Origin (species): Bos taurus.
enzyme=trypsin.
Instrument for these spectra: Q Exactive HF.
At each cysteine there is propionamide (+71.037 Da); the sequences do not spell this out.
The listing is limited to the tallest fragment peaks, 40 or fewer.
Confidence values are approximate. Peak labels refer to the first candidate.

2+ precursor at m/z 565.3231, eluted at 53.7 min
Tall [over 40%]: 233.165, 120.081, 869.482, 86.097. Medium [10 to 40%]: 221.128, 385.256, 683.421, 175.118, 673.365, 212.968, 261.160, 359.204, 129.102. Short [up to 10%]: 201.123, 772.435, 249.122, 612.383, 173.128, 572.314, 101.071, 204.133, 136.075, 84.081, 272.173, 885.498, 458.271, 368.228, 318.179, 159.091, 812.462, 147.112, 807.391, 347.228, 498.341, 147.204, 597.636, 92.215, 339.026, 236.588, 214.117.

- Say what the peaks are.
  175.118 [y1 +R], 385.256 [y3 +PL], 498.341 [y4 +I], 612.383 [y5 +N], 683.421 [y6 +A], 812.462 [y7 +E], 869.482 [y8 +G], 261.160 [b2 +FL], 318.179 [b3 +G], 368.228 [y3-NH3], 233.165 [a2], 86.097 [imm. L/I], 120.081 [imm. F]

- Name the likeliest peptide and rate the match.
  FLGEANIPLR
Estimated probability: 0.99
Probable co-eluting peptide: TFSLDKDIVTNVSPR [z=3] - 249.122 [b2], 272.173 [y2], 359.204 [y3], 458.271 [y4], 572.314 [y5], 673.365 [y6], 772.435 [y7], 807.391 [b7]